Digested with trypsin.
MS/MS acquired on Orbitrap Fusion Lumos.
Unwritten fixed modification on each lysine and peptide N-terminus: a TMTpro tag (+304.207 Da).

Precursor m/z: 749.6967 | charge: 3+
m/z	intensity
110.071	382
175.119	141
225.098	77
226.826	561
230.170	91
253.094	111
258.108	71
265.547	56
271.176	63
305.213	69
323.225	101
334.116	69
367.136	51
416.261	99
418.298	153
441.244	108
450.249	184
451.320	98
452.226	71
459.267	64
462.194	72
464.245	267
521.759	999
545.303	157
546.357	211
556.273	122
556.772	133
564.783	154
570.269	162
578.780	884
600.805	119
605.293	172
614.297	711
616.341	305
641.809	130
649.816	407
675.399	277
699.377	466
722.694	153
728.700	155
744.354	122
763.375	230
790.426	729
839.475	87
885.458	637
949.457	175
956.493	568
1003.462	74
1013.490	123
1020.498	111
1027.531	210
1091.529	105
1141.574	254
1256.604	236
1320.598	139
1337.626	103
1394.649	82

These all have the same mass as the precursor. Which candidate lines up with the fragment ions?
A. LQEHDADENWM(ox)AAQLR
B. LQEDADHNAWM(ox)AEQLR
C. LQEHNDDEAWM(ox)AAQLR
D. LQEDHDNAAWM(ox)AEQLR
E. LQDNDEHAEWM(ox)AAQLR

Option D. Tally of matched b and y ions: 7 for A, 13 for B, 7 for C, 18 for D and 8 for E.

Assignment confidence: 99%
Fragment assignments:
521.759: b6++
578.780: b7++
790.426: b4+
614.297: b8++
885.458: y7-CH4SO+
956.493: y8-CH4SO+
699.377: y6-CH4SO+
649.816: b9++
110.071: imm. H
616.341: y5+
675.399: b3+
464.245: b5++
1141.574: y10-CH4SO+
1256.604: y11-CH4SO+
763.375: y6+
546.357: b2+
1027.531: y9-CH4SO+
949.457: y7+
605.293: b8-H2O++
570.269: b7-NH3++
545.303: y4+
418.298: b1+
175.119: y1+
1320.598: y11+
253.094: internal DH
1020.498: y8+
1091.529: y9+
416.261: y3+
225.098: internal DH-CO
1003.462: y8-NH3+
258.108: internal QE
305.213: intact tag
271.176: y2-NH3+
367.136: internal HDN